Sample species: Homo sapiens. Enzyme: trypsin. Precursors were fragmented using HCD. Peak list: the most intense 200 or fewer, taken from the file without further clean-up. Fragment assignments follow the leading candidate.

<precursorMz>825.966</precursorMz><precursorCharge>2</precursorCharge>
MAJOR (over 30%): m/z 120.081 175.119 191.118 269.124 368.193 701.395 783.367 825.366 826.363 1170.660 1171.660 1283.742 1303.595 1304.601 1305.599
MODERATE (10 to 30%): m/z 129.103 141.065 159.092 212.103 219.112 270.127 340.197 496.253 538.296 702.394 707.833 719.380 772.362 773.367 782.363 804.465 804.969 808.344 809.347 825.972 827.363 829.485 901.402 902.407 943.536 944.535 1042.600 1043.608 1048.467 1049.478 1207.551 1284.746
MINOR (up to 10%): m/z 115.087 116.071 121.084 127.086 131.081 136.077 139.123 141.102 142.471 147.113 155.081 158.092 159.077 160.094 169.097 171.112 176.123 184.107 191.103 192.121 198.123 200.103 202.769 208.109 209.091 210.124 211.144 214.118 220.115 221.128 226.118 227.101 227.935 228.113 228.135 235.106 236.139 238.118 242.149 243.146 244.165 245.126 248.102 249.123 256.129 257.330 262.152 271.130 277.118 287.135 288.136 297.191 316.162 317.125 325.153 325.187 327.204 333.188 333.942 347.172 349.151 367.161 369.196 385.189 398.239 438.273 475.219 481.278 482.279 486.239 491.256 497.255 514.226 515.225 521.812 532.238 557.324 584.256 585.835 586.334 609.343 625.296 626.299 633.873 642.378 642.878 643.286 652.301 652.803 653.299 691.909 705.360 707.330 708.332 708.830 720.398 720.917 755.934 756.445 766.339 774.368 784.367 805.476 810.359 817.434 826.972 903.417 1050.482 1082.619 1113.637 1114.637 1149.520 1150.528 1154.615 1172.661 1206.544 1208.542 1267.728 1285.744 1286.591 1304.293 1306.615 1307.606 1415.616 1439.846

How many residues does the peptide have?
The peptide has 17 residues.

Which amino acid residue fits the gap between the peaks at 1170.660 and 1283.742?
Delta = 113.082; match: leucine or isoleucine (L/I) (residue mass 113.084).

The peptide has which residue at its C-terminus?
Residue: arginine (R).

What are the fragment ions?
ion	m/z
b1	141.065
y1-NH3	158.092
y1	175.119
y1+i	176.123
a2	184.107
b2	212.103
int. AGV	228.135
int. LGA	242.149
b3	269.124
b3+i	270.127
b3+2i	271.130
y3-NH3	316.162
int. GVLG	327.204
y3	333.188
a4	340.197
b4	368.193
b4+i	369.196
b5	481.278
b5+i	482.279
y5	491.256
b6	538.296
y11²⁺	557.324
y12²⁺	585.835
y12²⁺+i	586.334
y13²⁺	642.378
y13²⁺+i	642.878
y14²⁺	691.909
y7	701.395
y7+i	702.394
y16²⁺	755.934
p²⁺	825.972
y8	829.485
y9	943.536
y9+i	944.535
y10	1042.600
y10+i	1043.608
y11	1113.637
y11+i	1114.637
y12	1170.660
y12+i	1171.660
y12+2i	1172.661
y13	1283.742
y13+i	1284.746
y13+2i	1285.744
y15	1439.846

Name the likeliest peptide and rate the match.
[Carbamyl]-PAGVLGAVNKPLSATGR (prob. 99%)